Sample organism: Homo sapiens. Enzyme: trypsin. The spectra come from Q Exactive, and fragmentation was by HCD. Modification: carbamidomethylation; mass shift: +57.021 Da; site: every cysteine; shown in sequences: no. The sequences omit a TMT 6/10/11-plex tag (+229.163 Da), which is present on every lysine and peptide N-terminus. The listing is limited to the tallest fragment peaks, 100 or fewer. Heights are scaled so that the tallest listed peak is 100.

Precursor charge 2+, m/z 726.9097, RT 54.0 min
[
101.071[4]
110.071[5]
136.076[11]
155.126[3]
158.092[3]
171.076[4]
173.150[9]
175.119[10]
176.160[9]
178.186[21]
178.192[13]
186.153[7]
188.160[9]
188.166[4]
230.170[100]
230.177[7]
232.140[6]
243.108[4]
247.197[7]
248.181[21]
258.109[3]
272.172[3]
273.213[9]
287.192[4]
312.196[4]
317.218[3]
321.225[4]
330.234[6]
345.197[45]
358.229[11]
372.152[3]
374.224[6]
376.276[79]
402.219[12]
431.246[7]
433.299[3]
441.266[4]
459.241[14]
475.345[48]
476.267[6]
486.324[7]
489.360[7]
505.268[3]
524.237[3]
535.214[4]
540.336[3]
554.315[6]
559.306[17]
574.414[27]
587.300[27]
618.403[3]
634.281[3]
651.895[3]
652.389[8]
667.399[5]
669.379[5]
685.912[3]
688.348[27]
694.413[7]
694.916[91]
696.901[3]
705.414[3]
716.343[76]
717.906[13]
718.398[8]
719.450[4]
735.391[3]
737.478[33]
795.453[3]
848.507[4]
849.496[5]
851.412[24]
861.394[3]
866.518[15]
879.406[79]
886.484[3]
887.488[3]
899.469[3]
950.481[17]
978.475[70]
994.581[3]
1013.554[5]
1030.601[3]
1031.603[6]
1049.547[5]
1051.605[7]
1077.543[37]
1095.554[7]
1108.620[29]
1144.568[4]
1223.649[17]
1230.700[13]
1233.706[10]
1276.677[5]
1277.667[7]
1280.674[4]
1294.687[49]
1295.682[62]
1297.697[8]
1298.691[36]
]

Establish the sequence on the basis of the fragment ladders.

Taking the precursor at m/z 726.9097 with its charge of 2+, we get a neutral mass of 1451.805 Da.

y series, C-terminal residue first, counted from water plus a proton (19.018):
y1 376.276: +357.258 = K(+229.16)
y2 475.345: +99.069 = V
y3 574.414: +99.069 = V
y4 737.478: +163.064 = Y
y5 866.518: +129.040 = E
y6 994.581: +128.063 = Q
y7 1051.605: +57.024 = G
y8 1108.620: +57.015 = G
Subtracting the last y ion from MH+: 344.19 = D with the terminal +229.16

The b ions, taken from the N-terminus, build up from a proton (1.007):
b1 345.197: +344.190 = D with the terminal +229.16
b2 402.219: +57.022 = G
b3 459.241: +57.022 = G
b4 587.300: +128.059 = Q
b5 716.343: +129.043 = E
b6 879.406: +163.063 = Y
b7 978.475: +99.069 = V
b8 1077.543: +99.068 = V
From the last b ion up to MH+ less water: 357.26 = K(+229.16)

The peptide matched here is DGGQEYVVK; its mass is calculated as 1451.803 Da.

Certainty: 0.99
Matched peaks: whole tag at 230.170, b6+ at 879.406, y1+ at 376.276, b5+ at 716.343, b7+ at 978.475, y2+ at 475.345, b1+ at 345.197, b8+ at 1077.543, y4+ at 737.478, y8+ at 1108.620, a5+ at 688.348, b4+ at 587.300, y3+ at 574.414, a6+ at 851.412, a7+ at 950.481, a4+ at 559.306, y5+ at 866.518, b3+ at 459.241, precursor-H2O++ at 717.906, b2+ at 402.219, immonium Y at 136.076, precursor-NH3++ at 718.398, a3+ at 431.246, y7+ at 1051.605, a2+ at 374.224, y5-NH3+ at 849.496, a8+ at 1049.547, y5-H2O+ at 848.507, internal GGQ at 243.108, immonium Q at 101.071, internal GGQE at 372.152, b6-H2O+ at 861.394, y6+ at 994.581, internal QE at 258.109